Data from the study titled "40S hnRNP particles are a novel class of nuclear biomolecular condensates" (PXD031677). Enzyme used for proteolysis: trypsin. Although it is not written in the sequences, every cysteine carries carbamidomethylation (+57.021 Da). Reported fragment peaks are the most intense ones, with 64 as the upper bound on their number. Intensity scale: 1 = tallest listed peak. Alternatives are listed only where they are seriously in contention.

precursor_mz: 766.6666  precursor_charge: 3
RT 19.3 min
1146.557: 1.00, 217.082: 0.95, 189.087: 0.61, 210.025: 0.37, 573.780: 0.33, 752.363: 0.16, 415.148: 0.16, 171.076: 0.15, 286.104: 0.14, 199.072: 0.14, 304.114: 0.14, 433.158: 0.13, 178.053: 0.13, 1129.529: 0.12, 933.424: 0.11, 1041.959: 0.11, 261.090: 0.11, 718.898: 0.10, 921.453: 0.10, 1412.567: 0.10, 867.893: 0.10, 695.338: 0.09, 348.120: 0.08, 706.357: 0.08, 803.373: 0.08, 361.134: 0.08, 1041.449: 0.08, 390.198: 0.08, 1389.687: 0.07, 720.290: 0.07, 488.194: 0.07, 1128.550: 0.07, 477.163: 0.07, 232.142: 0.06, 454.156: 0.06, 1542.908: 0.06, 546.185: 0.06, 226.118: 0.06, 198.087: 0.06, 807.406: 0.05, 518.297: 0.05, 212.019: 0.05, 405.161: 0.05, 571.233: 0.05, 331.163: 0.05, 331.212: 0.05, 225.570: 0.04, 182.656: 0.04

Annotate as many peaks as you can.
ion	m/z
y(3)	390.198
y(4)	518.297
y(6)	706.357
y(7)	807.406
y(8)	921.453
y(10)	1146.557
y(10)++	573.780
y(13)	1389.687
y(13)++	695.338
y(15)++	803.373
y(16)++	867.893
y(17)++	933.424
y(19)++	1041.449
b(2)	217.082
b(3)	304.114
b(4)	433.158
y(10)-H2O	1128.550
y(10)-NH3	1129.529
b(2)-H2O	199.072
b(3)-H2O	286.104
b(4)-H2O	415.148
b(5)-H2O	546.185
a(2)	189.087
a(4)	405.161
int. PQ	226.118
int. EM	261.090
int. SEM	348.120
int. TDSG	361.134
int. ESEM	477.163
y(19)++ iso1	1041.959

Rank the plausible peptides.
SESEMETDSGVPQNTGMKNEK
Confidence: 99%

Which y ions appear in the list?
y3, y4, y6, y7, y8, y10, y13, y15, y16, y17 and y19.

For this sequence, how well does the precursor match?
From the calculated m/z, 766.6669, an error of -0.3 ppm follows.

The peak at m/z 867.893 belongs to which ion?
For m/z 867.893, the assignment is y(16)++: the last 16 residues (ETDSGVPQNTGMKNEK), charge 2+.

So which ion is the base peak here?
Identity of m/z 1146.557: y(10) - the last 10 residues (PQNTGMKNEK), charge 1+.